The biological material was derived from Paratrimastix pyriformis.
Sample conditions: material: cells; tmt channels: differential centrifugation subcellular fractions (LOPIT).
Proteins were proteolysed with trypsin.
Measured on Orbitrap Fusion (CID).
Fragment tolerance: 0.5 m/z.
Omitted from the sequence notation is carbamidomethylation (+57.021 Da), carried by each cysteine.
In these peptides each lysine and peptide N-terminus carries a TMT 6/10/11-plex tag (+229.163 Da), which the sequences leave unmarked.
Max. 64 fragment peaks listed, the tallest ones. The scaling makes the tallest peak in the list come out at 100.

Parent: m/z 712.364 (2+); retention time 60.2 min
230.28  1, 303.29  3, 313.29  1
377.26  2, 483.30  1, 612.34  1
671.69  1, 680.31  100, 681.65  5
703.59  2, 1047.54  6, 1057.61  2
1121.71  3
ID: M(ox)PYGNLAEQR
How sure: about even, 60%
Next best: none close
Peak identities:
230.28  1 ?, 303.29  3 y2, 313.29  1 ?
377.26  2 b1, 483.30  1 ?, 612.34  1 ?
671.69  1 ?, 680.31  100 ?, 681.65  5 ?
703.59  2 prec-H2O 2+, 1047.54  6 y9, 1057.61  2 ?
1121.71  3 b8